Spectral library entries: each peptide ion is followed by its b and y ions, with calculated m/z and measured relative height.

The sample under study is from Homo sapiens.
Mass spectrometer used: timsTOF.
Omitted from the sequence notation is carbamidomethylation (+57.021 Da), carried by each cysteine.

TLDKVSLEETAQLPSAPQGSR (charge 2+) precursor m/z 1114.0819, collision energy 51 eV
(330.166, 823) <b3>
(544.284, 688) <y5>
(557.329, 1000) <b5>
(615.321, 917) <y6>
(702.353, 302) <y7>
(757.445, 656) <b7>
(799.406, 604) <y8>
(886.488, 708) <b8>
(912.490, 510) <y9>
(1040.548, 104) <y10>
(1111.585, 427) <y11>
(1116.578, 292) <b10>
(1315.674, 583) <b12>
(1428.758, 292) <b13>

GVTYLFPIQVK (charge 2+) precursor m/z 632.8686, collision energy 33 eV
(246.181, 97) <y2>
(258.145, 134) <b3>
(374.240, 138) <y3>
(421.208, 111) <b4>
(487.324, 84) <y4>
(534.292, 40) <b5>
(584.377, 1000) <y5>
(681.361, 114) <b6>
(731.445, 576) <y6>
(778.413, 18) <b7>
(844.529, 429) <y7>
(1007.592, 213) <y8>
(1108.640, 121) <y9>

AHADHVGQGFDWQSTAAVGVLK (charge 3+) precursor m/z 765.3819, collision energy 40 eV
(260.197, 512) <y2>
(515.355, 1000) <y5>
(568.249, 698) <b11^2>
(586.392, 488) <y6>
(631.295, 333) <b6>
(657.429, 333) <y7>
(661.289, 612) <b12^2>
(688.316, 520) <b7>
(758.477, 589) <y8>
(816.375, 620) <b8>
(845.509, 70) <y9>

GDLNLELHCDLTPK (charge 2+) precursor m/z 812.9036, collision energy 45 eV
(244.166, 91) <y2>
(400.183, 182) <b4>
(458.297, 980) <y4>
(513.267, 798) <b5>
(573.324, 707) <y5>
(642.309, 1000) <b6>
(733.355, 111) <y6>
(870.414, 677) <y7>
(983.498, 818) <y8>
(1167.510, 91) <b10>
(1225.625, 333) <y10>
(1280.594, 606) <b11>
(1381.642, 950) <b12>

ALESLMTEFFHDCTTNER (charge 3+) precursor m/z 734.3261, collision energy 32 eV
(314.171, 493) <b3>
(401.203, 413) <b4>
(514.287, 272) <b5>
(516.712, 455) <y8^2>
(645.328, 319) <b6>
(663.780, 1000) <y10^2>
(728.302, 268) <y11^2>
(778.825, 347) <y12^2>
(780.331, 221) <y6>
(844.346, 258) <y13^2>
(900.888, 502) <y14^2>
(944.404, 526) <y15^2>
(1008.925, 211) <y16^2>
(1013.930, 296) <b17^2>
(1032.416, 113) <y8>